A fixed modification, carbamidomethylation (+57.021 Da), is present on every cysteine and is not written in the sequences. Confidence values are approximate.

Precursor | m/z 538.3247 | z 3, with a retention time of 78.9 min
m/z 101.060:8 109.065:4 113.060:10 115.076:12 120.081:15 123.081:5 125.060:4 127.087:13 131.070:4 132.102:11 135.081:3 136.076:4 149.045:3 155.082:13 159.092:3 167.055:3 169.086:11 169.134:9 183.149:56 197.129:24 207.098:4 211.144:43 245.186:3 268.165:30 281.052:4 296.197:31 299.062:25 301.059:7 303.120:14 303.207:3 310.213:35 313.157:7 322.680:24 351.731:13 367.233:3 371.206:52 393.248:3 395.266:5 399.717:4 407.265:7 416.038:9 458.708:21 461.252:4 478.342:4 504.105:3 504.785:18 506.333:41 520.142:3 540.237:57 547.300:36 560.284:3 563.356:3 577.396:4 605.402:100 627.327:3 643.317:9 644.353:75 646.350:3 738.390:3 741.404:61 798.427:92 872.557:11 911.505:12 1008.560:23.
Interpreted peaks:
120.08  immonium F
127.09  internal-GP-CO
155.08  internal-GP
169.13  internal-VP-CO
183.15  a2
197.13  internal-VP
211.14  b2
268.17  internal-PIG
296.20  internal-VPV
310.21  b3
322.68  y6++
367.23  internal-VPIG
371.21  y7++
393.25  internal-PVVP
395.27  internal-VPVV
399.72  y8++
407.27  b4
478.34  a5
504.79  y10++
506.33  b5
547.30  y5
563.36  internal-PVVPIG
605.40  b6
627.33  y6-NH3
644.35  y6
741.40  y7
798.43  y8
872.56  b9
911.51  y9
1008.56  y10
Proposed peptide: PIVPVVPIGPPPAGFR - almost certain
PTMs: none
Molecular formula: C79H125N19O17
Monoisotopic mass: 1611.9501 Da
Precursor mass error: +1.4 ppm
Matched intensity: 75%
Cleavages seen: 10 of 15
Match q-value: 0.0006
Protein: Pyruvate carboxylase, mitochondrial (Pc, P52873)
Organism: Rattus norvegicus
Neutral mass: 1611.952 Da
Cleavage: one end was not made by the enzyme
Order not fixed by the main ion series: P1-I2, P12-R16

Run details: The sample under study is from Rattus norvegicus. The sample: strain: Sprague-Dawley; material: primary hippocampal neurons; extract: streptavidin pull-down of biotinylated proteins. Proteins were digested with trypsin. For these spectra the fragmentation method was HCD.